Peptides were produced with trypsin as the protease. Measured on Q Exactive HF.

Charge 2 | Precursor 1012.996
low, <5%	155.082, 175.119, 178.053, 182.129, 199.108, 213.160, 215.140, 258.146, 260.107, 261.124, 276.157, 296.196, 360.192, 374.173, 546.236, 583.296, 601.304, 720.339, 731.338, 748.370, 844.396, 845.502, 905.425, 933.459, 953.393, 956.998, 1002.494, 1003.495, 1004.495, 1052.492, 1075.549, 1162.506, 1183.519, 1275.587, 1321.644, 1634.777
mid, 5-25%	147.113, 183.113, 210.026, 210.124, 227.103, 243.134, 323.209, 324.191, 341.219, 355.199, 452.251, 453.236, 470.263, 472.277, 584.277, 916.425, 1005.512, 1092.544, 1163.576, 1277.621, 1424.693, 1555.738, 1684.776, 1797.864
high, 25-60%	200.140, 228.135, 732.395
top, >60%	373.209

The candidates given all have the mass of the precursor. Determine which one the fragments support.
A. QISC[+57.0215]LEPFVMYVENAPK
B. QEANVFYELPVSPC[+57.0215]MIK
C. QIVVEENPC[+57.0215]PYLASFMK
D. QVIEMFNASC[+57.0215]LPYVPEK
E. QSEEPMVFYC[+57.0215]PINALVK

D, i.e. QVIEMFNASC[+57.0215]LPYVPEK.

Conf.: 99%
Peak assignments:
- 147.113: y1
- 199.108: int(PE-28)
- 200.140: a2
- 210.124: b2-18
- 213.160: int(VI)
- 215.140: int(IE-28)
- 227.103: int(PE)
- 228.135: b2
- 243.134: int(IE)
- 258.146: y2-18
- 261.124: int(PY)
- 276.157: y2
- 323.209: b3-18
- 324.191: b3-17
- 341.219: b3
- 355.199: y3-18
- 360.192: int(PYV)
- 373.209: y3
- 374.173: int(IEM)
- 452.251: b4-18
- 453.236: b4-17
- 470.263: b4
- 472.277: y4
- 583.296: b5-18
- 584.277: b5-17
- 601.304: b5
- 731.338: b6-17
- 732.395: y6
- 748.370: b6
- 844.396: b7-18
- 916.425: b8-17
- 933.459: b8
- 1004.495: precursor-17(2+)
- 1005.512: y8
- 1092.544: y9
- 1162.506: b10-18
- 1163.576: y10
- 1275.587: b11-18
- 1277.621: y11
- 1424.693: y12
- 1555.738: y13
- 1634.777: b14-18
- 1684.776: y14
- 1797.864: y15